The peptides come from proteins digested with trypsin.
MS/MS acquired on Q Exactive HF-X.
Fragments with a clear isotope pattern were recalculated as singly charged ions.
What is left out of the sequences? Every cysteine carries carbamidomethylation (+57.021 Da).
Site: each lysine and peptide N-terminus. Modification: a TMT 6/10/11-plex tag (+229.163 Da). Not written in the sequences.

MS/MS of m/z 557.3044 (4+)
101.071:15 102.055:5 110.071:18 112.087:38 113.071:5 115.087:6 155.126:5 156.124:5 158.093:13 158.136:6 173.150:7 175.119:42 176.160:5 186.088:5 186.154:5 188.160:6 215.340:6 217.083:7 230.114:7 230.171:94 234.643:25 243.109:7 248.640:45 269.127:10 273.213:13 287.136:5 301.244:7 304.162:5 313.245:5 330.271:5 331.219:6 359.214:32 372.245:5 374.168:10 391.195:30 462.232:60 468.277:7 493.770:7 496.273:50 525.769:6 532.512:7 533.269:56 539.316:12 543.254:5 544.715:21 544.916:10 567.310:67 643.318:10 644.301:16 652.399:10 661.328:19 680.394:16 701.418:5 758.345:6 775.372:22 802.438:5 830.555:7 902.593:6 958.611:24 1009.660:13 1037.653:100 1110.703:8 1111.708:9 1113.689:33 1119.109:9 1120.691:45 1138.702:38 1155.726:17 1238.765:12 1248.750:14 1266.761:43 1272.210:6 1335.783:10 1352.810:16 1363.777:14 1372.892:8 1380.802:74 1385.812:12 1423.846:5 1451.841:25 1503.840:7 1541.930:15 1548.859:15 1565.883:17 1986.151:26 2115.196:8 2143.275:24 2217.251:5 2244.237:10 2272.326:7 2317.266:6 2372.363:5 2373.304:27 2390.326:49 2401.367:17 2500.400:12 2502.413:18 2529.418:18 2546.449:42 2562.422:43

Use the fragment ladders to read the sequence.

Neutral mass 2225.188 Da (precursor m/z 557.3044, 4+).

y series | from C-terminus | start H2O + H+ (19.018):
y1 175.119: +156.101 = R
y2 304.162: +129.043 = E
y3 391.195: +87.033 = S
y4 462.232: +71.037 = A
y5 533.269: +71.037 = A
y6 661.328: +128.059 = Q
y7 775.372: +114.044 = N
Intact peptide (MH+) less the final y ion: 1450.82 = a gap that this step does not resolve

b ions, from the N-terminus, starting at a proton (1.007):
b1 359.214: +358.207 = E with the terminal +229.16
b2 496.273: +137.059 = H
b3 567.310: +71.037 = A
b4 680.394: +113.084 = L/I
b5 1037.653: +357.259 = K(+229.16)
b6 1138.702: +101.049 = T
b7 1266.761: +128.059 = Q
b8 1380.802: +114.041 = N
b9 1451.841: +71.039 = A
b10 1565.883: +114.042 = N

Peptide matched to the spectrum: EHALKTQNANQAASER, computed mass 2225.192 Da. These steps cannot tell L from I.

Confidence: 99%
Assignments: b5+ 1037.653, cleaved tag 230.171, b8+ 1380.802, b3+ 567.310, y4+ 462.232, y5+ 533.269, b2+ 496.273, b6-H2O+ 1120.691, b2++ 248.640, b7+ 1266.761, y1+ 175.119, b6+ 1138.702, imm R-NH3 112.087, b1+ 359.214, y3+ 391.195, b9+ 1451.841, y7+ 775.372, y6+ 661.328, imm H 110.071, b10+ 1565.883, b4+ 680.394, a8+ 1352.810, y6-NH3+ 644.301, imm Q 101.071, b10-NH3+ 1548.859, b8-NH3+ 1363.777, b7-H2O+ 1248.750, a5+ 1009.660, y1-NH3+ 158.093, a7+ 1238.765, a3+ 539.316, a4+ 652.399, y3-NH3+ 374.168, y6-H2O+ 643.318, a6+ M+1 1111.708, a6+ 1110.703, a2+ 468.277, int SE 217.083, int QN 243.109, int TQ 230.114, y7-NH3+ 758.345, a1+ 331.219, y2-NH3+ 287.136, a9+ 1423.846, imm E 102.055, y2+ 304.162, int KTQN 701.418, int NA 186.088